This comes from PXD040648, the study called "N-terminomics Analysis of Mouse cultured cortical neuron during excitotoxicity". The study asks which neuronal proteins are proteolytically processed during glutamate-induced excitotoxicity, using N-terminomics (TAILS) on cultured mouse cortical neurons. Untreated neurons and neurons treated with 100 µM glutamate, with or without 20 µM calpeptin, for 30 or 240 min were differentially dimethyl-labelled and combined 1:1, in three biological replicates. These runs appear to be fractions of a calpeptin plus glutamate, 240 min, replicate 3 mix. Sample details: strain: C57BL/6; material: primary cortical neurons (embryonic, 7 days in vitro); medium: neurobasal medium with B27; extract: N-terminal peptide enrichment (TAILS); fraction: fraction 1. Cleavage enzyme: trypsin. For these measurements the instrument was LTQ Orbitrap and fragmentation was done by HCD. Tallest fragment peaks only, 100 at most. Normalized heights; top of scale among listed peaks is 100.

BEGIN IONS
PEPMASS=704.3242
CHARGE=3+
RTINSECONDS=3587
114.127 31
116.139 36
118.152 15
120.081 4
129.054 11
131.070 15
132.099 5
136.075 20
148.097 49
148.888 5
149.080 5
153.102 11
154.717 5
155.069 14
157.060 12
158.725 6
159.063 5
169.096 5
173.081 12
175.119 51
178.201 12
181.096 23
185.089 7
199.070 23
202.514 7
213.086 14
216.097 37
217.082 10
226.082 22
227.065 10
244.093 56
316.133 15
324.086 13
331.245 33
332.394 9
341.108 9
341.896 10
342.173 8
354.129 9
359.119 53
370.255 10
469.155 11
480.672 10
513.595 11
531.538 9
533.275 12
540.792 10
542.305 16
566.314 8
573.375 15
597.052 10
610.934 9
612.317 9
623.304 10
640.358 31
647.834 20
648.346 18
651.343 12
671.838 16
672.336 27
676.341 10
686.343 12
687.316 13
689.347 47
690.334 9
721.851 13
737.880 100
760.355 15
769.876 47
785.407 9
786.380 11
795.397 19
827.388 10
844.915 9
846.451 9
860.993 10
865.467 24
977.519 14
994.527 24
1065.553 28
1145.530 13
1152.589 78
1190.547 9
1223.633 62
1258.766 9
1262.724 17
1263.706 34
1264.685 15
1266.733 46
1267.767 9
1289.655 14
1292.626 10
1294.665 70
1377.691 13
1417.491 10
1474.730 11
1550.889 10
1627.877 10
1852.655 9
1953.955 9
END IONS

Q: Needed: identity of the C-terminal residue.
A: Arginine (R)

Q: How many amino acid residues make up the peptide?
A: Length: 18 residues.

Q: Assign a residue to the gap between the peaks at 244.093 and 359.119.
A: The residue mass of aspartate (D) is 115.027, which matches the gap of 115.026.

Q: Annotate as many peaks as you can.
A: immonium Y at 136.075 | y1 at 175.119 | a2 at 216.097 | b2-H2O at 226.082 | b2-NH3 at 227.065 | b2 at 244.093 | internal PM(ox)A at 316.133 | y2 at 331.245 | b3-H2O at 341.108 | b3 at 359.119 | y8 2+ at 533.275 | y4 at 573.375 | y10 2+ at 612.317 | y11 2+ at 647.834 | y13-CH4SO 2+ at 737.880 | y13 2+ at 769.876 | y14-CH4SO 2+ at 795.397 | y14 2+ at 827.388 | y6 at 865.467 | y7 at 994.527 | y8 at 1065.553 | y9 at 1152.589 | y10 at 1223.633 | y11 at 1294.665 | y12-CH4SO at 1377.691

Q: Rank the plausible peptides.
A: NEDVDPM(ox)AASAEYELEK(me2)R
Match confidence: good

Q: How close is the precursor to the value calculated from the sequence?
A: The calculated m/z comes out at 704.3248, for an error of -0.8 ppm.